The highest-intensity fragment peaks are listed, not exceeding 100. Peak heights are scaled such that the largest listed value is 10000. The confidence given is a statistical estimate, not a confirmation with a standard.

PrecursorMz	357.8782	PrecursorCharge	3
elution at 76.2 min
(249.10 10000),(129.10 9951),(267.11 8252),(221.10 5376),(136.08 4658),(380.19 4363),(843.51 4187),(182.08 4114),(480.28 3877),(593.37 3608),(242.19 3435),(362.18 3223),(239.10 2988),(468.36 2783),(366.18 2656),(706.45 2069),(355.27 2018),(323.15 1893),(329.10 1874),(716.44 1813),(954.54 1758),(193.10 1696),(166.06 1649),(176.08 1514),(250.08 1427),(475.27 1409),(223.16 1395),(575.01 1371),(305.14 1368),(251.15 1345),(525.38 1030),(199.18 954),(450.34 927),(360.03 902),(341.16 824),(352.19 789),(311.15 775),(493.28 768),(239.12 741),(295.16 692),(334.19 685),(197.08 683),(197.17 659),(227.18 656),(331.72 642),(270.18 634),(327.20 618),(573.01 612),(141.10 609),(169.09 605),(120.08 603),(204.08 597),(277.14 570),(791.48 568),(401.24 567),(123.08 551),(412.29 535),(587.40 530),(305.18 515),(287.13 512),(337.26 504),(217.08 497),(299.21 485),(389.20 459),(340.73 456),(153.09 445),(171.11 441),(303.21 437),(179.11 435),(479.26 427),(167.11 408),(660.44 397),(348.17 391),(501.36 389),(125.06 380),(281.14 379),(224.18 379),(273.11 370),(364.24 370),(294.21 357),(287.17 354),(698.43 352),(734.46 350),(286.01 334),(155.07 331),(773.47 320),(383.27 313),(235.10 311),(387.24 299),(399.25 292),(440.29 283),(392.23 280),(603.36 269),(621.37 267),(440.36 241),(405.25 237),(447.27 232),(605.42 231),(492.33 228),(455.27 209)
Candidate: VEHILKIGY
Confidence: more likely than not
Not ruled out: HEIVLKVAY - less likely
Explained peaks (best match):
immonium Y 136.08
internal EHI 380.19
y7 843.51
y1 182.08
y4 480.28
y5 593.37
internal EHI-H2O 362.18
y2 239.10
internal ILKI 468.36
b3 366.18
y6 706.45
internal ILK 355.27
y8-H2O 954.54
y3 352.19
internal EHIL 493.28
internal LKIG 412.29
internal KIG 299.21
b4 479.26
b3-H2O 348.17
internal HIL 364.24
internal HILK 492.33

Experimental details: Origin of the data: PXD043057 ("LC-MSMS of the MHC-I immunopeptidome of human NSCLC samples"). The biological source of the sample is Homo sapiens. Proteogenomic study of the MHC class I immunopeptidome of primary non-small cell lung cancer tumors, using sample-specific RNA-seq databases to identify MHC I-associated peptides and classify them as mutated or unmutated tumor antigens. All runs are tumor samples from individual patients, some injected twice, with no treatment or control groups. Conditions of this sample: material: lung tumor tissue; clinical group: non-small cell lung carcinoma; extract: MHC class I immunoprecipitation (W6/32), eluted peptides. The experiment did not involve protease digestion of the sample. MS/MS acquired on orbitrap.